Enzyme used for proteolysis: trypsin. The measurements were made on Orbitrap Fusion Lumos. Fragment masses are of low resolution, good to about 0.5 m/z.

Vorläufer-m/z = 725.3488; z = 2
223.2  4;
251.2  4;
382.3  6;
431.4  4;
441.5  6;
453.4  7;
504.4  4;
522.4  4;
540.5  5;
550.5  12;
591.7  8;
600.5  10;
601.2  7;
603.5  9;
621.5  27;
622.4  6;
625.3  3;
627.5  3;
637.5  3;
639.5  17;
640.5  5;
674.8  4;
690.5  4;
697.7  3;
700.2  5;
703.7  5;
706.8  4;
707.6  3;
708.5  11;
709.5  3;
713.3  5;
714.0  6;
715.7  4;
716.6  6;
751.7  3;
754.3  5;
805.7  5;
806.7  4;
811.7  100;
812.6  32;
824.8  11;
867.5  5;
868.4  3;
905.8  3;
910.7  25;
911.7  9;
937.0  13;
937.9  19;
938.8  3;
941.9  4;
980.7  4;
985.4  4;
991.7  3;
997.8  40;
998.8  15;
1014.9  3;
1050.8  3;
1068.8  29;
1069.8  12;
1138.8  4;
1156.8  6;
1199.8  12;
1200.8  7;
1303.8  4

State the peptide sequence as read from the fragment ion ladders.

For the precursor at m/z 725.3488 in charge state 2+, the neutral mass is 1448.683 Da.

y series, C-terminal end first, starting from the mass of water plus a proton (19.018):
y? 441.5: +422.5 = a stretch of undetermined residues
y? 627.5: +186.0 = W
y? 811.7: +184.2 = a mass that would fit A + L/I, or P + S
y? 910.7: +99.0 = V
y? 997.8: +87.1 = S
y? 1068.8: +71.0 = A
y? 1199.8: +131.0 = M
How far from the last y ion to MH+? 249.9 = a mass that would fit C + F, or C + M(+15.99), or H + L/I, or S + Y

Take a proton (1.007) as the start and read the b series from the N-terminus:
b? 382.3: +381.3 = a stretch of undetermined residues
b? 453.4: +71.1 = A
b? 540.5: +87.1 = S
b? 639.5: +99.0 = V
b? 1156.8: +517.3 = a stretch of undetermined residues
b? 1303.8: +147.0 = F
Step from the final b ion to the whole peptide (MH+ - H2O): 127.9 = K/Q

The complement of y 441.5 lies 147.6 from b 1156.8: F

What the steps support is [gap 249.9]MASV[gap 184.2]WFF(K/Q); they leave the rest open.

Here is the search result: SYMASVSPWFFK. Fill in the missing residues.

- SY: calculated 250.095, observed 249.9
- SP: calculated 184.085, observed 184.2
The peptide's calculated mass is 1448.680 Da.

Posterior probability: 99%
Matched peaks:
382.3 → b3
441.5 → y3
453.4 → b4
522.4 → b5-H2O
540.5 → b5
591.7 → y10-H2O(2+)
600.5 → y10(2+)
621.5 → b6-H2O
622.4 → b6-H2O iso1
627.5 → y4
639.5 → b6
640.5 → b6 iso1
708.5 → b7-H2O
709.5 → b7-H2O iso1
716.6 → prec-H2O(2+)
805.7 → b8-H2O
811.7 → y6
812.6 → y6 iso1
910.7 → y7
911.7 → y7 iso1
980.7 → y8-NH3
991.7 → b9-H2O
997.8 → y8
998.8 → y8 iso1
1050.8 → y9-H2O
1068.8 → y9
1069.8 → y9 iso1
1138.8 → b10-H2O
1156.8 → b10
1199.8 → y10
1200.8 → y10 iso1
1303.8 → b11